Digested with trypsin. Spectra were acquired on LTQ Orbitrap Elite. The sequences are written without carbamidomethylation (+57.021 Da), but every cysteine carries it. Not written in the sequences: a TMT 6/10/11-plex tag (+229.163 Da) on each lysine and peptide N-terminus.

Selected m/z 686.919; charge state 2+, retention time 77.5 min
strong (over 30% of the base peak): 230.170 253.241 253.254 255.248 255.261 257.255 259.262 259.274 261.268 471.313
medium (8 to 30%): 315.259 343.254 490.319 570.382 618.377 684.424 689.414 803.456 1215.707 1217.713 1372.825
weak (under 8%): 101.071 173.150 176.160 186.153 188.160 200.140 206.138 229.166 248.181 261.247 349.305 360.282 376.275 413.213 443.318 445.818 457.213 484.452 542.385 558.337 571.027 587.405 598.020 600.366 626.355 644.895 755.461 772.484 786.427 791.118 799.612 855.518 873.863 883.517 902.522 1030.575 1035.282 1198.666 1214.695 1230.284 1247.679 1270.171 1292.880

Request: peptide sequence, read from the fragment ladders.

Precursor m/z = 686.919, charge = 2+, neutral mass = 1371.823 Da.

y series (read from the C-terminus; start 19.018, water plus a proton):
y1 376.275: +357.257 = K(+229.16)
y2 490.319: +114.044 = N
y3 618.377: +128.058 = Q
y4 689.414: +71.037 = A
y5 803.456: +114.042 = N
y6 902.522: +99.066 = V
y7 1030.575: +128.053 = Q
From the last y ion to the intact peptide (MH+): 342.26 = L/I with the terminal +229.16

Here is the b series, read from the N-terminus and starting from a proton (1.007):
b1 343.254: +342.247 = L/I with the terminal +229.16
b2 471.313: +128.059 = Q
b3 570.382: +99.069 = V
b4 684.424: +114.042 = N
b5 755.461: +71.037 = A
b6 883.517: +128.056 = Q
Subtract the last b ion from the whole peptide (MH+, less water): 471.30 = maybe K(+229.16) + N; order not shown

The peptide that matches is LQVNAQNK, with a calculated mass of 1371.824 Da. The masses do not tell L from I, so that choice is not read from the ladders.

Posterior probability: 0.99
Matched peaks: 230.170: intact tag | 471.313: b2 | 343.254: b1 | 684.424: b4 | 315.259: a1 | 490.319: y2 | 1372.825: prec | 803.456: y5 | 689.414: y4 | 570.382: b3 | 618.377: y3 | 376.275: y1 | 755.461: b5 | 542.385: a3 | 902.522: y6 | 1030.575: y7 | 883.517: b6 | 443.318: a2 | 786.427: y5-NH3 | 101.071: immonium Q | 855.518: a6 | 413.213: int. QVNA | 600.366: y3-H2O